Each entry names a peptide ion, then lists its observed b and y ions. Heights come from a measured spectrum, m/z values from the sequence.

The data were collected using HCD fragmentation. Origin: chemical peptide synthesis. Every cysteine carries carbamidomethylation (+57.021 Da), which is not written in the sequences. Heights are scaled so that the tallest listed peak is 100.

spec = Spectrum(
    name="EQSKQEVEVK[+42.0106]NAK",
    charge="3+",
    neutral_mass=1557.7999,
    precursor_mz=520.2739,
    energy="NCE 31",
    peak_list=[(147.113, 6, "y1"), (218.150, 8, "y2"), (251.653, 4, "y4^2"), (258.108, 9, "b2"), (301.187, 10, "y5^2"), (332.193, 26, "y3"), (365.672, 3, "b6^2"), (415.243, 1, "y7^2"), (473.235, 6, "b4"), (502.298, 56, "y4"), (601.367, 63, "y5"), (607.841, 5, "y10^2"), (651.357, 23, "y11^2"), (715.386, 2, "y12^2"), (730.409, 100, "y6"), (829.478, 17, "y7"), (958.520, 6, "y8"), (1086.579, 6, "y9")]
)

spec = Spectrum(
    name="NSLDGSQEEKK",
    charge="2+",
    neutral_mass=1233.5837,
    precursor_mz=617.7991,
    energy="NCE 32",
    peak_list=[(147.113, 18, "y1"), (202.082, 50, "b2"), (275.208, 19, "y2"), (315.166, 22, "b3"), (403.206, 9, "y7^2"), (404.250, 3, "y3"), (430.193, 10, "b4"), (460.720, 3, "y8^2"), (517.262, 25, "y9^2"), (533.293, 9, "y4"), (560.778, 34, "y10^2"), (748.384, 10, "y6"), (805.405, 66, "y7"), (920.432, 100, "y8"), (1033.516, 57, "y9"), (1120.548, 3, "y10")]
)

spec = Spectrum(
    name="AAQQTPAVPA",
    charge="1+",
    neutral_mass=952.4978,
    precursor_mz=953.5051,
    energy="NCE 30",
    peak_list=[(187.108, 58, "y2"), (271.140, 26, "b3"), (399.199, 19, "b4"), (454.266, 45, "y5"), (500.246, 100, "b5"), (555.314, 10, "y6"), (668.336, 15, "b7"), (767.405, 56, "b8")]
)

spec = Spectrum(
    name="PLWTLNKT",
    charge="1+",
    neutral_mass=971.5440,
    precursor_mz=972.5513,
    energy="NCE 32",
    peak_list=[(211.144, 62, "b2"), (248.160, 12, "y2"), (362.203, 20, "y3"), (397.223, 68, "b3"), (475.287, 20, "y4"), (498.271, 100, "b4"), (576.335, 32, "y5"), (611.355, 32, "b5"), (725.398, 22, "b6"), (762.414, 26, "y6"), (853.493, 27, "b7"), (875.499, 5, "y7")]
)

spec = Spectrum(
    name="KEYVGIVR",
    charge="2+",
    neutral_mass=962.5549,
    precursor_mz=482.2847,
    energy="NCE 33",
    peak_list=[(175.119, 14, "y1"), (258.145, 6, "b2"), (274.187, 3, "y2"), (387.271, 2, "y3"), (421.208, 5, "b3"), (444.293, 37, "y4"), (520.277, 3, "b4"), (543.361, 32, "y5"), (690.382, 2, "b6"), (706.425, 100, "y6"), (835.467, 87, "y7")]
)

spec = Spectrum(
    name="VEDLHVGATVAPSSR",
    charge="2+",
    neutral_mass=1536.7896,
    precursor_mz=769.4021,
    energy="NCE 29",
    peak_list=[(175.119, 2, "y1"), (229.118, 3, "b2"), (344.145, 13, "b3"), (446.236, 16, "y4"), (457.229, 3, "b4"), (517.273, 13, "y5"), (541.291, 33, "y11^2"), (594.288, 41, "b5"), (597.833, 16, "y12^2"), (616.341, 6, "y6"), (655.347, 12, "y13^2"), (693.357, 39, "b6"), (717.389, 14, "y7"), (719.868, 4, "y14^2"), (750.378, 6, "b7"), (788.426, 10, "y8"), (821.415, 8, "b8"), (845.448, 100, "y9"), (922.463, 3, "b9"), (944.516, 46, "y10"), (1021.531, 3, "b10"), (1081.575, 15, "y11"), (1092.568, 8, "b11"), (1309.686, 2, "y13")]
)

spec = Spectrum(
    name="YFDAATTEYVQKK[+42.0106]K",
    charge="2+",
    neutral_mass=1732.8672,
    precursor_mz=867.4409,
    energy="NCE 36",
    peak_list=[(147.113, 7, "y1"), (311.139, 29, "b2"), (317.218, 57, "y2"), (426.166, 100, "b3"), (445.313, 38, "y3"), (497.203, 6, "b4"), (573.372, 30, "y4"), (672.440, 23, "y5"), (835.504, 21, "y6"), (964.546, 13, "y7"), (1065.594, 27, "y8"), (1166.642, 26, "y9"), (1237.679, 19, "y10"), (1423.743, 5, "y12")]
)